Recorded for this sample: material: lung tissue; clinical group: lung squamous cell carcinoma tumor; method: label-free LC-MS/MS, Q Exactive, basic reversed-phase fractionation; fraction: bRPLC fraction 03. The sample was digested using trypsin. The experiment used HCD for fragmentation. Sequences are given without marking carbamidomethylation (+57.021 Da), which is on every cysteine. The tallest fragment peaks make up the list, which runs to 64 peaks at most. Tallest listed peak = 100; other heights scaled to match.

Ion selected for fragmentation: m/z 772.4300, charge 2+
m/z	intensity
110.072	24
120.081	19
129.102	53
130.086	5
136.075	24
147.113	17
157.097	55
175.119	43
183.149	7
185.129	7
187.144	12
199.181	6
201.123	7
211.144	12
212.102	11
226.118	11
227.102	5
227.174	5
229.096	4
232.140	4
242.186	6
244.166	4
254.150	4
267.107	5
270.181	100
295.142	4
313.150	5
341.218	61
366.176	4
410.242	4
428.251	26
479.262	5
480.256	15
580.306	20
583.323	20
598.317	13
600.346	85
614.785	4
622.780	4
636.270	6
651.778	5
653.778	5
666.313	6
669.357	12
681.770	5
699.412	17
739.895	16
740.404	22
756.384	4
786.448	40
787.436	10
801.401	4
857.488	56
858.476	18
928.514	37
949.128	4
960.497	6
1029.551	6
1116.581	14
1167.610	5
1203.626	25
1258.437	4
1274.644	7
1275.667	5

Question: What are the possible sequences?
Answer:
1. (carb)-LLASSTAASVPNTLR	good, 90%

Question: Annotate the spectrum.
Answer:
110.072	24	unknown
120.081	19	unknown
129.102	53	a(1)
130.086	5	unknown
136.075	24	unknown
147.113	17	unknown
157.097	55	b(1)
175.119	43	y(1)
183.149	7	unknown
185.129	7	int LA
187.144	12	unknown
199.181	6	unknown
201.123	7	unknown
211.144	12	unknown
212.102	11	int PN
226.118	11	unknown
227.102	5	unknown
227.174	5	unknown
229.096	4	unknown
232.140	4	unknown
242.186	6	a(2)
244.166	4	unknown
254.150	4	unknown
267.107	5	unknown
270.181	100	b(2)
295.142	4	int PNT-H2O
313.150	5	int PNT
341.218	61	b(3)
366.176	4	unknown
410.242	4	b(4)-H2O
428.251	26	b(4)
479.262	5	unknown
480.256	15	unknown
580.306	20	unknown
583.323	20	y(5)-NH3
598.317	13	b(6)-H2O
600.346	85	y(5)
614.785	4	unknown
622.780	4	unknown
636.270	6	unknown
651.778	5	unknown
653.778	5	unknown
666.313	6	unknown
669.357	12	b(7)-H2O
681.770	5	unknown
699.412	17	y(6)
739.895	16	unknown
740.404	22	b(8)-H2O
756.384	4	unknown
786.448	40	y(7)
787.436	10	unknown
801.401	4	unknown
857.488	56	y(8)
858.476	18	unknown
928.514	37	y(9)
949.128	4	unknown
960.497	6	unknown
1029.551	6	y(10)
1116.581	14	unknown
1167.610	5	unknown
1203.626	25	y(12)
1258.437	4	unknown
1274.644	7	unknown
1275.667	5	unknown

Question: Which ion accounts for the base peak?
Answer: Assignment for m/z 270.181: b(2), i.e. the first 2 residues (LL), charge 1+.

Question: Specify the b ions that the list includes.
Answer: b1, b2, b3 and b4.

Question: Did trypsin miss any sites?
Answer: Missed cleavages: none.

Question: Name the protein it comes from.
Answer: Sialoadhesin (SIGLEC1, Q9BZZ2), residues 1211 to 1225.